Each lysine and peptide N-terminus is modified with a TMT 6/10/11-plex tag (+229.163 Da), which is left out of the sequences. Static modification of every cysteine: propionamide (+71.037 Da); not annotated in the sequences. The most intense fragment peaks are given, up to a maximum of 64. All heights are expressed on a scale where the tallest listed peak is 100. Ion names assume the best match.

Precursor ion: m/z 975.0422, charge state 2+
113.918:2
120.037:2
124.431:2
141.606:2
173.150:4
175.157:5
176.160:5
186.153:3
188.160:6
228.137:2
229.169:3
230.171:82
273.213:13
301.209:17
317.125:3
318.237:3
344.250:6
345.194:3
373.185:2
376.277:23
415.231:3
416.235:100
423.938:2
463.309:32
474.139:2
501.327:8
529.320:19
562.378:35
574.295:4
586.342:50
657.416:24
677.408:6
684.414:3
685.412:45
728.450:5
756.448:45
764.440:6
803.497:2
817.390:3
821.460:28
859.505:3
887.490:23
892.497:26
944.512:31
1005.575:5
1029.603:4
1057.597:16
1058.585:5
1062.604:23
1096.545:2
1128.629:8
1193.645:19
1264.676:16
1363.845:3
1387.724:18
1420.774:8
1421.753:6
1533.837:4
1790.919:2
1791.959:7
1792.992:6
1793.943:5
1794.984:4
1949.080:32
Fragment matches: b2 416.235; cleaved tag 230.171; b4 586.342; b6 756.448; b5 685.412; y3 562.378; y2 463.309; parent 1949.080; b8 944.512; y6 821.460; y7 892.497; a5 657.416; y9 1062.604; b7 887.490; y1 376.277; y10 1193.645; b3 529.320; b13 1387.724; b1 301.209; y11 1264.676; b9 1057.597; a1 273.213; y13 1420.774; a3 501.327; b10 1128.629; y5 764.440; y4 677.408; y8 1005.575; a6 728.450; a9 1029.603; int. GVA 228.137
Rank 1: ADIGVAMGIAGSDVSK (99%)
Mods: only the fixed ones; Elemental formula: C78[13C]8H147N19[15N]2O27S; Error: -0.3 ppm; Explained intensity: 87%; Bond coverage: 15 of 15; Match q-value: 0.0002; Organism: Mus musculus; Stretches of unproven order: none

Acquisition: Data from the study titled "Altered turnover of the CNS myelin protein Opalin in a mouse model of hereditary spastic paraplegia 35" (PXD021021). The sample comes from Mus musculus. Experimental condition: material: brain myelin; mixed conditions: wild type and FA2H knockout at 6, 13 and 17 months. Proteins were cut into peptides with trypsin. The mass spectrometer used for acquisition was LTQ Orbitrap Velos. The peak lists were processed by MaxQuant, which moves fragments of known charge to their 1+ m/z.